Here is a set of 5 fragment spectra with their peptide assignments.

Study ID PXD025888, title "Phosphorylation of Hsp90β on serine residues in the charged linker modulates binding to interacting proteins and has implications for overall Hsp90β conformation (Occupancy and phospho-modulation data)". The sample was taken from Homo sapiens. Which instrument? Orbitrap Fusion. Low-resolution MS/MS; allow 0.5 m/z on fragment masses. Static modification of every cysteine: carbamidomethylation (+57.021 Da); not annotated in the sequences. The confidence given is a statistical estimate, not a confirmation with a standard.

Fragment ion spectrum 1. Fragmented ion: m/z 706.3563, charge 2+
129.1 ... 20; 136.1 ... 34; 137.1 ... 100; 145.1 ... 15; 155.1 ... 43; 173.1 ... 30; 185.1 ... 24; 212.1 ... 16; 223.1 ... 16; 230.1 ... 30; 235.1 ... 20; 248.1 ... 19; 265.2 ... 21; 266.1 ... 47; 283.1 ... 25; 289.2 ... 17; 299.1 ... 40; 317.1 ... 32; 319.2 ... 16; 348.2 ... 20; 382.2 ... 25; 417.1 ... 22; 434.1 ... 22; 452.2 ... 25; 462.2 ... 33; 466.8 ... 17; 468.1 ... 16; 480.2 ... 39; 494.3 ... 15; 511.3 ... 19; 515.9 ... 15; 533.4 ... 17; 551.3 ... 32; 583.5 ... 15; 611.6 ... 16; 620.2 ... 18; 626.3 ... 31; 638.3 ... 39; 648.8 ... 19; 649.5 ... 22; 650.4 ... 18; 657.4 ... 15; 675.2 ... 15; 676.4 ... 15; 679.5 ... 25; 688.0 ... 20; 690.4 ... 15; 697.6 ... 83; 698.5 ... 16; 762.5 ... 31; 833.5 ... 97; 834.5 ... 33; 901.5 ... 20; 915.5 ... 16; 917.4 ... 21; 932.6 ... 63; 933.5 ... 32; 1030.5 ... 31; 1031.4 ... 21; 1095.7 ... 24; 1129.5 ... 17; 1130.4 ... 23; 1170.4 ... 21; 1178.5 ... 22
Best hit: DGGSYVAK(+8)DEVQK(+8)
Probability: 0.99
Mass error: +1.3 ppm; Protein match: Terminal nucleotidyltransferase 4B (TENT4B, Q8NDF8); Residues: 335-347; Observed mass: 1410.698 Da
Explained peaks:
129.1 ... 20 unassigned; 136.1 ... 34 Imm-Y; 137.1 ... 100 y1-H2O; 145.1 ... 15 a2; 155.1 ... 43 y1 or b2-H2O; 173.1 ... 30 b2; 185.1 ... 24 unassigned; 212.1 ... 16 b3-H2O; 223.1 ... 16 unassigned; 230.1 ... 30 b3; 235.1 ... 20 unassigned; 248.1 ... 19 unassigned; 265.2 ... 21 y2-H2O; 266.1 ... 47 y2-NH3; 283.1 ... 25 y2; 289.2 ... 17 a4; 299.1 ... 40 b4-H2O; 317.1 ... 32 b4; 319.2 ... 16 unassigned; 348.2 ... 20 unassigned; 382.2 ... 25 y3; 417.1 ... 22 unassigned; 434.1 ... 22 unassigned; 452.2 ... 25 a5; 462.2 ... 33 b5-H2O; 466.8 ... 17 y8(2+); 468.1 ... 16 unassigned; 480.2 ... 39 b5; 494.3 ... 15 y4-NH3; 511.3 ... 19 y4; 515.9 ... 15 b10(2+); 533.4 ... 17 unassigned; 551.3 ... 32 unassigned; 583.5 ... 15 unassigned; 611.6 ... 16 unassigned; 620.2 ... 18 unassigned; 626.3 ... 31 y5; 638.3 ... 39 unassigned; 648.8 ... 19 y12(2+); 649.5 ... 22 unassigned; 650.4 ... 18 unassigned; 657.4 ... 15 unassigned; 675.2 ... 15 unassigned; 676.4 ... 15 unassigned; 679.5 ... 25 unassigned; 688.0 ... 20 unassigned; 690.4 ... 15 unassigned; 697.6 ... 83 parent-H2O(2+); 698.5 ... 16 unassigned; 762.5 ... 31 y6; 833.5 ... 97 y7; 834.5 ... 33 y7+i; 901.5 ... 20 b9; 915.5 ... 16 y8-NH3; 917.4 ... 21 unassigned; 932.6 ... 63 y8; 933.5 ... 32 y8+i; 1030.5 ... 31 b10; 1031.4 ... 21 b10+i; 1095.7 ... 24 y9; 1129.5 ... 17 b11; 1130.4 ... 23 unassigned; 1170.4 ... 21 unassigned; 1178.5 ... 22 unassigned

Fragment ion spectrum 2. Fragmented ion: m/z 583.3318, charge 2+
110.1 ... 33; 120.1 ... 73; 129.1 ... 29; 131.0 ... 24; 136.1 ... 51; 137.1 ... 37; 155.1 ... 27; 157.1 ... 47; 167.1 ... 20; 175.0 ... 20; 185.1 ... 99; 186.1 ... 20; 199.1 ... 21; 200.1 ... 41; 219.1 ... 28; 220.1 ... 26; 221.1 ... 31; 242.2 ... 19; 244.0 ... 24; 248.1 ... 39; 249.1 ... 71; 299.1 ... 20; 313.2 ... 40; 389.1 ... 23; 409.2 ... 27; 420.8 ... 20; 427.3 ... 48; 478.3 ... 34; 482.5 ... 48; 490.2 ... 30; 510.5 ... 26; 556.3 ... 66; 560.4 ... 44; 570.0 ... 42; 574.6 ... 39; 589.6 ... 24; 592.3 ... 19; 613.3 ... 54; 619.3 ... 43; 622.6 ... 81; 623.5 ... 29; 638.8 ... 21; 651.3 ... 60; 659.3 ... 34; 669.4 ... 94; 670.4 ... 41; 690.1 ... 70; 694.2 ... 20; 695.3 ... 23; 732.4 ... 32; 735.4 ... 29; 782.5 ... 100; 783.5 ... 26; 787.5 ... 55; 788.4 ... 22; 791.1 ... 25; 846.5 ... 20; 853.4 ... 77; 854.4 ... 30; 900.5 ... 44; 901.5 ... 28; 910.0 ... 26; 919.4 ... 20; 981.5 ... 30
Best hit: LAQALLEQGGR(+10)
Probability: 0.99
Mass error: +0.0 ppm; Protein match: Ankyrin repeat and LEM domain-containing protein 2 (ANKLE2, Q86XL3); Residues: 106-116; Observed mass: 1164.649 Da
Explained peaks:
110.1 ... 33 unassigned; 120.1 ... 73 unassigned; 129.1 ... 29 unassigned; 131.0 ... 24 unassigned; 136.1 ... 51 unassigned; 137.1 ... 37 unassigned; 155.1 ... 27 unassigned; 157.1 ... 47 a2; 167.1 ... 20 b2-H2O or y1-H2O; 175.0 ... 20 unassigned; 185.1 ... 99 y1 or b2; 186.1 ... 20 unassigned; 199.1 ... 21 unassigned; 200.1 ... 41 unassigned; 219.1 ... 28 unassigned; 220.1 ... 26 unassigned; 221.1 ... 31 unassigned; 242.2 ... 19 y2; 244.0 ... 24 unassigned; 248.1 ... 39 unassigned; 249.1 ... 71 unassigned; 299.1 ... 20 y3; 313.2 ... 40 b3; 389.1 ... 23 unassigned; 409.2 ... 27 y4-H2O; 420.8 ... 20 unassigned; 427.3 ... 48 y4; 478.3 ... 34 unassigned; 482.5 ... 48 unassigned; 490.2 ... 30 unassigned; 510.5 ... 26 unassigned; 556.3 ... 66 y5; 560.4 ... 44 unassigned; 570.0 ... 42 unassigned; 574.6 ... 39 parent-H2O(2+); 589.6 ... 24 unassigned; 592.3 ... 19 b6-H2O; 613.3 ... 54 unassigned; 619.3 ... 43 unassigned; 622.6 ... 81 unassigned; 623.5 ... 29 unassigned; 638.8 ... 21 unassigned; 651.3 ... 60 unassigned; 659.3 ... 34 unassigned; 669.4 ... 94 y6; 670.4 ... 41 y6+i; 690.1 ... 70 unassigned; 694.2 ... 20 unassigned; 695.3 ... 23 unassigned; 732.4 ... 32 unassigned; 735.4 ... 29 unassigned; 782.5 ... 100 y7; 783.5 ... 26 y7+i; 787.5 ... 55 unassigned; 788.4 ... 22 unassigned; 791.1 ... 25 unassigned; 846.5 ... 20 unassigned; 853.4 ... 77 y8; 854.4 ... 30 y8+i; 900.5 ... 44 unassigned; 901.5 ... 28 unassigned; 910.0 ... 26 unassigned; 919.4 ... 20 unassigned; 981.5 ... 30 y9 or b10

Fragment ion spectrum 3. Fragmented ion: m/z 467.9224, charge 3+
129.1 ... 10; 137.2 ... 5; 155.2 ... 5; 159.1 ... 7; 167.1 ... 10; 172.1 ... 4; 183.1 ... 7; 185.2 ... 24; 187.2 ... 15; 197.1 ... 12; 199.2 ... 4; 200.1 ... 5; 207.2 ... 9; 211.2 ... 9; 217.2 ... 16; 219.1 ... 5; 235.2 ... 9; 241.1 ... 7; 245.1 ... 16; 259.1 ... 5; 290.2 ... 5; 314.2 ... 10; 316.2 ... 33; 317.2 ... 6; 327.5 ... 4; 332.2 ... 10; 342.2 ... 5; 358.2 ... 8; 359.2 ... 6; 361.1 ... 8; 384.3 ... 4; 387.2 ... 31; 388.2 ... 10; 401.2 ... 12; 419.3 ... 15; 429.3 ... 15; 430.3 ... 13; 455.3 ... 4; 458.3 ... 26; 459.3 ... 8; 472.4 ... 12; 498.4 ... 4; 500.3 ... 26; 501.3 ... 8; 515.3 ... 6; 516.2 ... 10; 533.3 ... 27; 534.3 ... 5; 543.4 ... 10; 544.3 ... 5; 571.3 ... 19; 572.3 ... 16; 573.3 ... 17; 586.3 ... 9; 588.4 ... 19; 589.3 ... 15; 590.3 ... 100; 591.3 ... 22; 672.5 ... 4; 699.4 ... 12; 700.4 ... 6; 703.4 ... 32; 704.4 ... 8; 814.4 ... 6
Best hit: LPFAAAQIGNSFR(+10)
Probability: 0.99
Mass error: +1.0 ppm; Protein match: Glycine--tRNA ligase (GARS1, P41250); Residues: 319-331; Observed mass: 1400.745 Da
Explained peaks:
129.1 ... 10 unassigned; 137.2 ... 5 unassigned; 155.2 ... 5 unassigned; 159.1 ... 7 unassigned; 167.1 ... 10 unassigned; 172.1 ... 4 unassigned; 183.1 ... 7 a2; 185.2 ... 24 y1; 187.2 ... 15 unassigned; 197.1 ... 12 unassigned; 199.2 ... 4 unassigned; 200.1 ... 5 unassigned; 207.2 ... 9 unassigned; 211.2 ... 9 b2; 217.2 ... 16 unassigned; 219.1 ... 5 unassigned; 235.2 ... 9 unassigned; 241.1 ... 7 unassigned; 245.1 ... 16 unassigned; 259.1 ... 5 unassigned; 290.2 ... 5 unassigned; 314.2 ... 10 y2-H2O; 316.2 ... 33 unassigned; 317.2 ... 6 unassigned; 327.5 ... 4 unassigned; 332.2 ... 10 y2; 342.2 ... 5 unassigned; 358.2 ... 8 b3; 359.2 ... 6 unassigned; 361.1 ... 8 unassigned; 384.3 ... 4 unassigned; 387.2 ... 31 unassigned; 388.2 ... 10 unassigned; 401.2 ... 12 y3-H2O or a4; 419.3 ... 15 y3; 429.3 ... 15 b4; 430.3 ... 13 unassigned; 455.3 ... 4 unassigned; 458.3 ... 26 unassigned; 459.3 ... 8 unassigned; 472.4 ... 12 a5; 498.4 ... 4 unassigned; 500.3 ... 26 b5; 501.3 ... 8 b5+i; 515.3 ... 6 y4-H2O; 516.2 ... 10 y4-NH3; 533.3 ... 27 y4; 534.3 ... 5 y4+i; 543.4 ... 10 unassigned; 544.3 ... 5 unassigned; 571.3 ... 19 b6; 572.3 ... 16 unassigned; 573.3 ... 17 y5-NH3; 586.3 ... 9 unassigned; 588.4 ... 19 unassigned; 589.3 ... 15 unassigned; 590.3 ... 100 y5; 591.3 ... 22 y5+i; 672.5 ... 4 unassigned; 699.4 ... 12 b7; 700.4 ... 6 b7+i; 703.4 ... 32 y6; 704.4 ... 8 y6+i; 814.4 ... 6 y7-NH3

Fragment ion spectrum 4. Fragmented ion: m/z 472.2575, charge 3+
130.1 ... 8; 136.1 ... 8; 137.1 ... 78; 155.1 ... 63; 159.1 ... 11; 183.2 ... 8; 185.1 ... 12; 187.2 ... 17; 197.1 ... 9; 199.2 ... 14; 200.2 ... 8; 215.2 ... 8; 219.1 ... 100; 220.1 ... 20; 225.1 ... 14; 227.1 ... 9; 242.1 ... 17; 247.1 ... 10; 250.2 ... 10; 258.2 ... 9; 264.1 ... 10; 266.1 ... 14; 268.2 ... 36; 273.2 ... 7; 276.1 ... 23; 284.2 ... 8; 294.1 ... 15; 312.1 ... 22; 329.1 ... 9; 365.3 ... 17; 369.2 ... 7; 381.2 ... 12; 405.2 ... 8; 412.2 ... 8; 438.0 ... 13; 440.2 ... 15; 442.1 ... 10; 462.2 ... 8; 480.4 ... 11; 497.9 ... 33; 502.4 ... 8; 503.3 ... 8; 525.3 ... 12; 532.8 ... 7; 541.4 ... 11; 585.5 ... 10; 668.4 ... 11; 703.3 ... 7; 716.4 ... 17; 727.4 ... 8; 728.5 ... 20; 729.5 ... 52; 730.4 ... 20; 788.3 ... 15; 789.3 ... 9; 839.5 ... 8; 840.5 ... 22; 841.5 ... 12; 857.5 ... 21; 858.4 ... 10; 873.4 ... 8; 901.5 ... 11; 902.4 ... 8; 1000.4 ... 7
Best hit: FVSSHQGFSGILK(+8)
Probability: 0.99
Mass error: +0.8 ppm; Protein match: Pseudouridylate synthase 7 homolog (PUS7, Q96PZ0); Residues: 119-131; Observed mass: 1413.751 Da
Explained peaks:
130.1 ... 8 unassigned; 136.1 ... 8 unassigned; 137.1 ... 78 y1-H2O; 155.1 ... 63 y1; 159.1 ... 11 unassigned; 183.2 ... 8 unassigned; 185.1 ... 12 unassigned; 187.2 ... 17 unassigned; 197.1 ... 9 unassigned; 199.2 ... 14 unassigned; 200.2 ... 8 unassigned; 215.2 ... 8 unassigned; 219.1 ... 100 a2; 220.1 ... 20 unassigned; 225.1 ... 14 unassigned; 227.1 ... 9 unassigned; 242.1 ... 17 unassigned; 247.1 ... 10 b2; 250.2 ... 10 y2-H2O; 258.2 ... 9 unassigned; 264.1 ... 10 unassigned; 266.1 ... 14 unassigned; 268.2 ... 36 y2; 273.2 ... 7 unassigned; 276.1 ... 23 unassigned; 284.2 ... 8 unassigned; 294.1 ... 15 unassigned; 312.1 ... 22 unassigned; 329.1 ... 9 unassigned; 365.3 ... 17 y7(2+); 369.2 ... 7 unassigned; 381.2 ... 12 y3; 405.2 ... 8 unassigned; 412.2 ... 8 unassigned; 438.0 ... 13 unassigned; 440.2 ... 15 unassigned; 442.1 ... 10 unassigned; 462.2 ... 8 unassigned; 480.4 ... 11 b9-H2O(2+); 497.9 ... 33 y9(2+); 502.4 ... 8 unassigned; 503.3 ... 8 unassigned; 525.3 ... 12 y5; 532.8 ... 7 unassigned; 541.4 ... 11 y10(2+); 585.5 ... 10 unassigned; 668.4 ... 11 unassigned; 703.3 ... 7 unassigned; 716.4 ... 17 unassigned; 727.4 ... 8 unassigned; 728.5 ... 20 unassigned; 729.5 ... 52 y7; 730.4 ... 20 y7+i; 788.3 ... 15 unassigned; 789.3 ... 9 unassigned; 839.5 ... 8 unassigned; 840.5 ... 22 unassigned; 841.5 ... 12 unassigned; 857.5 ... 21 y8; 858.4 ... 10 y8+i; 873.4 ... 8 b8-NH3; 901.5 ... 11 unassigned; 902.4 ... 8 unassigned; 1000.4 ... 7 unassigned

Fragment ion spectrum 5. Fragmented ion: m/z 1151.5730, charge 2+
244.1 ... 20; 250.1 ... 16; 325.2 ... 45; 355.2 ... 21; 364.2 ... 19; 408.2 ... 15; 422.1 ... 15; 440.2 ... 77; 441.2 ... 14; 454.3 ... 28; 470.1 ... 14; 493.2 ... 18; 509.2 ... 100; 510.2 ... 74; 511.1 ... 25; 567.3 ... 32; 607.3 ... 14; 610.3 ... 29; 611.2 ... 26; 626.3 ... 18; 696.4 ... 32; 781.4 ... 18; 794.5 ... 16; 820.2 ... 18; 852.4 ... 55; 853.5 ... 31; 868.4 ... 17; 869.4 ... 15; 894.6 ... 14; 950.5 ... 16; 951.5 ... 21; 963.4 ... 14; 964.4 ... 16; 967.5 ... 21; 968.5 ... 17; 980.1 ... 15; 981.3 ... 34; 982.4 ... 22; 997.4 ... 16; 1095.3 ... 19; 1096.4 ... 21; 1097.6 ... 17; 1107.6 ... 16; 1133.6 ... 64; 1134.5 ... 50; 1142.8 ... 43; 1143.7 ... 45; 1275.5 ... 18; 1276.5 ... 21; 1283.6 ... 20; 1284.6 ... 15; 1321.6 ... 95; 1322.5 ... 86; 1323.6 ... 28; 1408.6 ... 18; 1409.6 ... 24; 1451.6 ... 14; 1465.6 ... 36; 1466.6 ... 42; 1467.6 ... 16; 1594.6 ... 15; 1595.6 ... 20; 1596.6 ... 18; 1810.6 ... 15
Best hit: IK(+8)NENTEGSPQEDGVELEGLK(+8)
Probability: 0.99
Mass error: +0.3 ppm; Protein match: DNA topoisomerase 2-alpha (TOP2A, P11388); Residues: 1239-1259; Observed mass: 2301.131 Da
Explained peaks:
244.1 ... 20 unassigned; 250.1 ... 16 b2; 325.2 ... 45 y3; 355.2 ... 21 unassigned; 364.2 ... 19 b3; 408.2 ... 15 unassigned; 422.1 ... 15 unassigned; 440.2 ... 77 unassigned; 441.2 ... 14 unassigned; 454.3 ... 28 y4; 470.1 ... 14 unassigned; 493.2 ... 18 b4; 509.2 ... 100 unassigned; 510.2 ... 74 unassigned; 511.1 ... 25 unassigned; 567.3 ... 32 y5; 607.3 ... 14 b5; 610.3 ... 29 unassigned; 611.2 ... 26 unassigned; 626.3 ... 18 unassigned; 696.4 ... 32 y6; 781.4 ... 18 unassigned; 794.5 ... 16 unassigned; 820.2 ... 18 b7-NH3; 852.4 ... 55 y8; 853.5 ... 31 y8+i; 868.4 ... 17 b16(2+); 869.4 ... 15 unassigned; 894.6 ... 14 b8; 950.5 ... 16 unassigned; 951.5 ... 21 unassigned; 963.4 ... 14 b9-H2O; 964.4 ... 16 b9-NH3; 967.5 ... 21 y9; 968.5 ... 17 unassigned; 980.1 ... 15 unassigned; 981.3 ... 34 b9; 982.4 ... 22 b9+i; 997.4 ... 16 unassigned; 1095.3 ... 19 y20(2+); 1096.4 ... 21 y10; 1097.6 ... 17 unassigned; 1107.6 ... 16 unassigned; 1133.6 ... 64 unassigned; 1134.5 ... 50 unassigned; 1142.8 ... 43 parent-H2O(2+); 1143.7 ... 45 unassigned; 1275.5 ... 18 unassigned; 1276.5 ... 21 unassigned; 1283.6 ... 20 unassigned; 1284.6 ... 15 unassigned; 1321.6 ... 95 y12; 1322.5 ... 86 y12+i; 1323.6 ... 28 unassigned; 1408.6 ... 18 y13; 1409.6 ... 24 unassigned; 1451.6 ... 14 unassigned; 1465.6 ... 36 y14; 1466.6 ... 42 unassigned; 1467.6 ... 16 unassigned; 1594.6 ... 15 y15; 1595.6 ... 20 unassigned; 1596.6 ... 18 unassigned; 1810.6 ... 15 unassigned